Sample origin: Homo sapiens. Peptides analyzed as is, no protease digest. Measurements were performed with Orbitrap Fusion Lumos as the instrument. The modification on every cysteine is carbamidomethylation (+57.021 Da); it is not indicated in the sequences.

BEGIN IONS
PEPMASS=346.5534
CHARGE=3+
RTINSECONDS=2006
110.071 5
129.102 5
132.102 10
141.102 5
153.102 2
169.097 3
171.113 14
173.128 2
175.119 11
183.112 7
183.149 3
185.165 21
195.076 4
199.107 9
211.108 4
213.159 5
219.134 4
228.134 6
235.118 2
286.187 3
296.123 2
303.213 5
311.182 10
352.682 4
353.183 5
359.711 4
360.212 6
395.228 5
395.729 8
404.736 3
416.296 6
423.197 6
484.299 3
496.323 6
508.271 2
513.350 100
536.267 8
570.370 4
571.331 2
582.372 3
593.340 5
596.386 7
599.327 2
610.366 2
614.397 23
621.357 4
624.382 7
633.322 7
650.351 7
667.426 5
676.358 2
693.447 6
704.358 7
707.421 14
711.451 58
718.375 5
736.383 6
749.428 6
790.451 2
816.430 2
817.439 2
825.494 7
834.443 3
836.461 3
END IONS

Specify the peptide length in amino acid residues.
It contains 9 residues.

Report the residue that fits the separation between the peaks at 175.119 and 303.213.
For a gap of 128.094, the match is lysine (K), with residue mass 128.095.

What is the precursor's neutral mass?
It comes to 1036.638 Da, via (m/z − 1.00728) × 3.

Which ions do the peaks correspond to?
m/z 171.113: internal-PT-28
m/z 175.119: y1
m/z 185.165: a2
m/z 199.107: internal-PT
m/z 213.159: b2
m/z 228.134: internal-LN
m/z 286.187: y2-17
m/z 303.213: y2
m/z 404.736: y7-17(2+)
m/z 416.296: y3
m/z 496.323: y4-17
m/z 508.271: b5-17
m/z 513.350: y4
m/z 596.386: y5-18
m/z 614.397: y5
m/z 711.451: y6
m/z 825.494: y7

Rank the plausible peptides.
VLNPTPIKR
Estimated confidence: 99%
Other candidates: -

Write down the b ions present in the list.
b2.

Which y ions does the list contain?
y1, y2, y3, y4, y5, y6 and y7.